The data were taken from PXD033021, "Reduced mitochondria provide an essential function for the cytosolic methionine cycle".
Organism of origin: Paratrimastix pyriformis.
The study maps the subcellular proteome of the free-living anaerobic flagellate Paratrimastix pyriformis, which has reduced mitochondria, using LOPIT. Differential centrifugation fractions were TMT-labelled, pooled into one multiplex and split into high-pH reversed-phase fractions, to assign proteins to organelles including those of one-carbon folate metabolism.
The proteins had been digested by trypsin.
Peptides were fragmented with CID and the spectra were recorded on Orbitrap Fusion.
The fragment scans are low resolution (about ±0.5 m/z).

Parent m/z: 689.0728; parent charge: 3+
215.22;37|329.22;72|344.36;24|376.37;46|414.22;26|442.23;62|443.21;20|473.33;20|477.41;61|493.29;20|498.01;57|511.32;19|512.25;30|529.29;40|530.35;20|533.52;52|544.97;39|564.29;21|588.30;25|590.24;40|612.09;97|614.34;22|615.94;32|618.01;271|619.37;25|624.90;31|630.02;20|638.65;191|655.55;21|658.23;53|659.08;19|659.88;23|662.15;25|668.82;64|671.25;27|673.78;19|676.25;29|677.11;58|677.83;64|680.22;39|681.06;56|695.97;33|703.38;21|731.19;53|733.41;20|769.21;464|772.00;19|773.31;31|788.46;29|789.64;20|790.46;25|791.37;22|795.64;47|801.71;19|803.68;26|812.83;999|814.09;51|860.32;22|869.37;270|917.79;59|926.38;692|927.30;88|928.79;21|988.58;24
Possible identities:
1) TLNLSFNPLAGHLPLTK(+229.16)	99%
Monoisotopic mass: 2064.1935 Da | Mass error: +1.5 ppm | Intensity explained: 69% | Backbone bonds with an ion: 9 of 16 | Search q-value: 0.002 | Source protein: Ubiquitinconjugating enzyme subfamily protein (PAPYR_6789, A0ABQ8UK41) | Precursor neutral mass: 2064.197 Da
Fragment matches: b2 (215.22); b3 (329.22); y1 (376.37); b4 (442.23); b4 iso1 (443.21); y2 (477.41); b5 (529.29); y8^2 (533.52); y15-H2O^3 or y15-NH3^3 (612.09); y15^3 (618.01); y10^2 (638.65); b6 (676.25); y12^2 (769.21); b7 (790.46); y13^2 (812.83); y14^2 or b8-H2O (869.37); y15^2 (926.38)